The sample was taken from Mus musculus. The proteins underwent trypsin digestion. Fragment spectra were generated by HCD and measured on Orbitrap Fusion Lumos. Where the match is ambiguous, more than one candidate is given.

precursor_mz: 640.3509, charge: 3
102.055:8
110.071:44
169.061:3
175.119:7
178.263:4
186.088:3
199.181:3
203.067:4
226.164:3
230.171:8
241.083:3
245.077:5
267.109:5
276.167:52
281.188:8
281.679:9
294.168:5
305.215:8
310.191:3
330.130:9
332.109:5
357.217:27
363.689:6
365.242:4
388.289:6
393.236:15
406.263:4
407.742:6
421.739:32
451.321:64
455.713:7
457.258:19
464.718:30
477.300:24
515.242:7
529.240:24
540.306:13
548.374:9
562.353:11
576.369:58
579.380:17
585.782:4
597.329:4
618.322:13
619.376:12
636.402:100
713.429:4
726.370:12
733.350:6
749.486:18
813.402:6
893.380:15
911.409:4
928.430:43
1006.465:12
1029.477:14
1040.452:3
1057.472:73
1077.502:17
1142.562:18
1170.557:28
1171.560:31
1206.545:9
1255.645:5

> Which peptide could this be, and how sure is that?
#1 RHVFGESDELIGQK(tmtpro)	0.99

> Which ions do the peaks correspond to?
Imm-E at 102.055, Imm-H at 110.071, GQ internal at 186.088, SD internal at 203.067, y1(2+) at 226.164, DE internal at 245.077, y2-17(2+) at 281.679, b2 at 294.168, cleaved tag at 305.215, y3-17(2+) at 310.191, ESD internal at 332.109, b6(2+) at 363.689, a3 at 365.242, b3 at 393.236, y1 at 451.321, b8-18(2+) at 455.713, b8(2+) at 464.718, b9(2+) at 529.240, b4 at 540.306, y2-17 at 562.353, y2 at 579.380, b10(2+) at 585.782, b5 at 597.329, y3-17 at 619.376, y3 at 636.402, b6 at 726.370, y4 at 749.486, b7 at 813.402, b8-17 at 911.409, b8 at 928.430, a9 at 1029.477, b9-17 at 1040.452, b9 at 1057.472, a10 at 1142.562, b10 at 1170.557, b10 iso1 at 1171.560

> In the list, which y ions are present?
y1, y2, y3 and y4.

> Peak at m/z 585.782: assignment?
At m/z 585.782 the ion is b10(2+), which denotes the first 10 residues (RHVFGESDEL), charge 2+.

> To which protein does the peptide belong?
Triosephosphate isomerase (Tpi1, P17751), residues 100 to 113.